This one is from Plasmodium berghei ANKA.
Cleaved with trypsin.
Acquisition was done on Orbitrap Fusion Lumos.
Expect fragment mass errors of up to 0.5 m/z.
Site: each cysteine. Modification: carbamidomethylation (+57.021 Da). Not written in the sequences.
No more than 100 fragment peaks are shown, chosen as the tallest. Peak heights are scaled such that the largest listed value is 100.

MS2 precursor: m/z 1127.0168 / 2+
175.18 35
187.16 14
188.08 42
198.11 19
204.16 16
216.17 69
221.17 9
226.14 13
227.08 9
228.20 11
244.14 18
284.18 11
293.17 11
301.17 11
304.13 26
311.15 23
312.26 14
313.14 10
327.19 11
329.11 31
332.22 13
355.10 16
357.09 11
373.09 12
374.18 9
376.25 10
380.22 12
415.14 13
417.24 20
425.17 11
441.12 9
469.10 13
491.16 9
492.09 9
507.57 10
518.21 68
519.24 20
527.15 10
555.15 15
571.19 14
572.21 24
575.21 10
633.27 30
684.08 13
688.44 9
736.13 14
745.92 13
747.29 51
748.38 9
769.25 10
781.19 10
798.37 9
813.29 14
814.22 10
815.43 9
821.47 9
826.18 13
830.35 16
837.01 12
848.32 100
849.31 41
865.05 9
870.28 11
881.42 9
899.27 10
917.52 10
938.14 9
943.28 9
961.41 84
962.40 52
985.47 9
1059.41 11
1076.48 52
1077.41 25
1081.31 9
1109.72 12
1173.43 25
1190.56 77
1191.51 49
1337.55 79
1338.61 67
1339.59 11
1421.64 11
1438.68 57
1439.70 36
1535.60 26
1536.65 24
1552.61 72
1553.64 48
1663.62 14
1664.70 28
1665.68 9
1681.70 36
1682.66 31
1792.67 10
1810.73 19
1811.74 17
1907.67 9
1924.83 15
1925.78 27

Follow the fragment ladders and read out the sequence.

Converting the precursor at m/z 1127.0168 (2+) to neutral mass gives 2252.019 Da.

From a start of water plus a proton (19.018), the y ions read from the C-terminal end:
y1 175.18: +156.16 = R
y2 304.13: +128.95 = E
y3 417.24: +113.11 = L/I
y4 518.21: +100.97 = T
y5 633.27: +115.06 = D
y6 747.29: +114.02 = N
y7 848.32: +101.03 = T
y8 961.41: +113.09 = L/I
y9 1076.48: +115.07 = D
y10 1190.56: +114.08 = N
y11 1337.55: +146.99 = F
y12 1438.68: +101.13 = T
y13 1552.61: +113.93 = N
y14 1681.70: +129.09 = E
y15 1810.73: +129.03 = E
y16 1924.83: +114.10 = N
The whole peptide (MH+) lies 328.20 above the last y ion, matching a stretch of undetermined residues

The b series goes from the N-terminus, and its starting value is a proton (1.007):
b2 216.17: +215.16 = a mass that would fit K/Q + S, or N + T
b3 329.11: +112.94 = L/I
b5 572.21: +243.10 = a mass that would fit D + K/Q, or E + N, or G + W, or R + S

From these steps alone: [gap 215.16]LNEENTFNDLTNDTLER. Read L as L or I.

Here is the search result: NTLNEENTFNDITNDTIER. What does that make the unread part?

Gap 215.16 -> NT (215.091)
Its calculated mass is 2252.019 Da, and the precursor gives 2252.019.

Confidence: confident
Peak labels: 175.18 (y1); 188.08 (a2); 198.11 (b2-18); 216.17 (b2); 301.17 (a3); 304.13 (y2); 311.15 (b3-18); 329.11 (b3); 415.14 (a4); 417.24 (y3); 425.17 (b4-18); 518.21 (y4); 519.24 (y4 iso1); 555.15 (b5-17); 572.21 (b5); 633.27 (y5); 747.29 (y6); 748.38 (y6 iso1); 830.35 (y7-18); 848.32 (y7); 849.31 (y7 iso1); 899.27 (b8-17); 961.41 (y8); 962.40 (y8 iso1); 1059.41 (y9-17); 1076.48 (y9); 1077.41 (y9 iso1); 1173.43 (y10-17); 1190.56 (y10); 1191.51 (y10 iso1); 1337.55 (y11); 1338.61 (y11 iso1); 1421.64 (y12-17); 1438.68 (y12); 1439.70 (y12 iso1); 1535.60 (y13-17); 1536.65 (y13-17 iso1); 1552.61 (y13); 1553.64 (y13 iso1); 1664.70 (y14-17); 1665.68 (y14-17 iso1); 1681.70 (y14); 1682.66 (y14 iso1); 1810.73 (y15); 1811.74 (y15 iso1); 1924.83 (y16)